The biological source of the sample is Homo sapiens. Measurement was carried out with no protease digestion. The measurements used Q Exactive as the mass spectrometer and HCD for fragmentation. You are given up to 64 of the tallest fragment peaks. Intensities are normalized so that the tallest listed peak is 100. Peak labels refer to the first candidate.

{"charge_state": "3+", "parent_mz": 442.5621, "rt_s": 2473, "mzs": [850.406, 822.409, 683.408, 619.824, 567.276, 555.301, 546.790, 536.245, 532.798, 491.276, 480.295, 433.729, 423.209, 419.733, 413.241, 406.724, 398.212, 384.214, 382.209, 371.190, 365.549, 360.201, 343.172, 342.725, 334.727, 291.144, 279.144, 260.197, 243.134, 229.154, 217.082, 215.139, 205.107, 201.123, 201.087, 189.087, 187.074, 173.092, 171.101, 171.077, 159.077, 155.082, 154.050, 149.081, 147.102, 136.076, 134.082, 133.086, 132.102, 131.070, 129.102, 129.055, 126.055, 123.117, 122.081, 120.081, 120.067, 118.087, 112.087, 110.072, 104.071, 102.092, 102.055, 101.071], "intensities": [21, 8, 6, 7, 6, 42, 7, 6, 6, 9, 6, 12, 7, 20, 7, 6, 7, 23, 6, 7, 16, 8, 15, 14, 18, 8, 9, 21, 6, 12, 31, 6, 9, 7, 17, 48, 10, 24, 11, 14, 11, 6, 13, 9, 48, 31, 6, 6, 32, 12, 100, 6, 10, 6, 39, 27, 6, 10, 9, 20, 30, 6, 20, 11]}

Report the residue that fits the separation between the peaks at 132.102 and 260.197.
Between the peaks lies a gap of 128.095, matching lysine (K), for which the residue mass is 128.095.

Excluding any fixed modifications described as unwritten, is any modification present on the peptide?
None to report.

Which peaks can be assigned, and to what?
imm(Q) (101.071), imm(E) (102.055), imm(R-NH3) (112.087), y1 (132.102), imm(Y) (136.076), a2 (189.087), y4-NH3(2+) (215.139), b2 (217.082), y2 (260.197), b4 (536.245), y9-NH3(2+) (546.790), y9(2+) (555.301), y10(2+) (619.824)

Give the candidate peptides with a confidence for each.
{"SEYRSEQSVKL": "99%"}